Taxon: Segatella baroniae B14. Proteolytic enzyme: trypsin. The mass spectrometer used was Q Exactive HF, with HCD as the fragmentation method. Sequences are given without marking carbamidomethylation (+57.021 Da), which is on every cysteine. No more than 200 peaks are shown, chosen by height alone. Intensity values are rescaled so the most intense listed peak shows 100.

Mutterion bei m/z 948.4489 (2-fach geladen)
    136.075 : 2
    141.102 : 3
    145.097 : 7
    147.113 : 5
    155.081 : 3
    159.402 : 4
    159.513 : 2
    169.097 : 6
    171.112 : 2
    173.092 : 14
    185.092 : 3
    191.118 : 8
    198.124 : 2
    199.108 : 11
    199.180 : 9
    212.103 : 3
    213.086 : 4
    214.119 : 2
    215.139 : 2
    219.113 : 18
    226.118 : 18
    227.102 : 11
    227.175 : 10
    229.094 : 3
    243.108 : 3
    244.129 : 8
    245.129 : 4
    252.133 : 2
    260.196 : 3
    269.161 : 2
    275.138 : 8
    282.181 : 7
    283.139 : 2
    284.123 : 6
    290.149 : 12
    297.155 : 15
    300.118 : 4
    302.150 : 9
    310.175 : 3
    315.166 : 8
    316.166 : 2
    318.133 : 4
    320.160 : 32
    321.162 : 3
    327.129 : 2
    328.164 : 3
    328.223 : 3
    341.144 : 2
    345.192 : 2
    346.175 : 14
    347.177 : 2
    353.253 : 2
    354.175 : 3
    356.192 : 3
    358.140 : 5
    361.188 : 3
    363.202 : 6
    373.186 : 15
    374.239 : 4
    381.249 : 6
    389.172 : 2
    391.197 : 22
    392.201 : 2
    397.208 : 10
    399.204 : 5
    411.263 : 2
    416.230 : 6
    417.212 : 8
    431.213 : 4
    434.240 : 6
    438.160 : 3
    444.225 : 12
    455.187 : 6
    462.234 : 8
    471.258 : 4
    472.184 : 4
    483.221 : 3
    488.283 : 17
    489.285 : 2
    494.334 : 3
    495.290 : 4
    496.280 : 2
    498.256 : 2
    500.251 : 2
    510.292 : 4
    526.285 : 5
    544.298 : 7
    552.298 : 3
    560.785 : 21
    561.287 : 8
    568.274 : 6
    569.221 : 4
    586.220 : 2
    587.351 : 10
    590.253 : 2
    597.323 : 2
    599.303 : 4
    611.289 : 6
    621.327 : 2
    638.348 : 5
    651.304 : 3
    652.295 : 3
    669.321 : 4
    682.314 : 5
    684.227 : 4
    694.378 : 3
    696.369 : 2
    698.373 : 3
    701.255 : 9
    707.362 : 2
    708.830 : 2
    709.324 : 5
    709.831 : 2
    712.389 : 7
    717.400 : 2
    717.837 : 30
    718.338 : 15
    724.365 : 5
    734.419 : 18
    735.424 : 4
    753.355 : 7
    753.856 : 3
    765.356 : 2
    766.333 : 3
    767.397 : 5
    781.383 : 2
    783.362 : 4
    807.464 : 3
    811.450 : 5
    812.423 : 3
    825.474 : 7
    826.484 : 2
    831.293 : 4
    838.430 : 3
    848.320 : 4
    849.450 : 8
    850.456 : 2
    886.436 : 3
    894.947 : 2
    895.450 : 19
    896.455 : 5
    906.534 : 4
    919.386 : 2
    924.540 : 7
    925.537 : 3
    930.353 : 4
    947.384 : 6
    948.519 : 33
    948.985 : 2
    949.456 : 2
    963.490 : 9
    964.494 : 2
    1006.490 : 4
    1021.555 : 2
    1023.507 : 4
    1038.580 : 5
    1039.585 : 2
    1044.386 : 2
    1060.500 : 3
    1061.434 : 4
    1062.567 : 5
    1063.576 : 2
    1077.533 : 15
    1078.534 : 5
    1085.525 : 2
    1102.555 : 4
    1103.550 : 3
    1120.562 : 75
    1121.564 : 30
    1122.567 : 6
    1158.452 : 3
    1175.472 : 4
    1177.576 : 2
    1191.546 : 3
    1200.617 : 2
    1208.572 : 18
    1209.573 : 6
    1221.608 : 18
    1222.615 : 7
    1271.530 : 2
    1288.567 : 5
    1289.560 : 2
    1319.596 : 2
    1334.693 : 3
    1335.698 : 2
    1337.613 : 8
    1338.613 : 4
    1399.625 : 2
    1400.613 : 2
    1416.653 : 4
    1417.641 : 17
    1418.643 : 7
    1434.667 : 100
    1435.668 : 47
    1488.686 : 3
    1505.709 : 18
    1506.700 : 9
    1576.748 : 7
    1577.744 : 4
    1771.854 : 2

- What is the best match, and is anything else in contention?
  TAFAAPEMNNDFVNNLK
How sure: near certain

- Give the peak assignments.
  * 1434.667 = y12
* 1435.668 = y12 iso1
* 320.160 = b3
* 717.837 = y12(2+)
* 391.197 = b4
* 219.113 = AF internal
* 1505.709 = y13
* 1208.572 = y10
* 734.419 = y6
* 1417.641 = y12-NH3
* 488.283 = y4
* 1077.533 = y9
* 373.186 = b4-H2O
* 718.338 = y12(2+) iso1
* 173.092 = b2
* 444.225 = b5-H2O
* 290.149 = AFA internal
* 199.108 = PE-CO internal
* 227.102 = PE internal
* 587.351 = y5
* 302.150 = b3-H2O
* 963.490 = y8
* 701.255 = PEMNND internal
* 1506.700 = y13 iso1
* 1337.613 = y11
* 462.234 = b5
* 191.118 = AF-CO internal
* 849.450 = y7
* 1418.643 = y12-NH3 iso1
* 1576.748 = y14
* 145.097 = a2
* 753.355 = y13(2+)
* 1209.573 = y10 iso1
* 363.202 = a4
* 434.240 = a5
* 169.097 = AP internal
* 709.324 = y12-NH3(2+)
* 1078.534 = y9 iso1
* 147.113 = y1
* 471.258 = y4-NH3
* 1338.613 = y11 iso1
* 374.239 = y3
* 1416.653 = y12-H2O
* 1577.744 = y14 iso1
* 735.424 = y6 iso1
* 472.184 = PEMN internal
* 753.856 = y13(2+) iso1
* 361.188 = FVN internal
* 1488.686 = y13-NH3
* 1191.546 = y10-NH3
* 321.162 = b3 iso1
* 328.164 = VNN internal
* 229.094 = NN internal
* 155.081 = b2-H2O
* 141.102 = AP-CO internal
* 260.196 = y2
* 1060.500 = y9-NH3
* 964.494 = y8 iso1
* 850.456 = y7 iso1
* 392.201 = b4 iso1
* 1319.596 = y11-H2O
* 214.119 = VN internal
* 708.830 = y12-H2O(2+)
* 709.831 = y12-NH3(2+) iso1
* 489.285 = y4 iso1

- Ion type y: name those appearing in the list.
  y1, y2, y3, y4, y5, y6, y7, y8, y9, y10, y11, y12, y13 and y14.

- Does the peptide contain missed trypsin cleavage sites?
  None.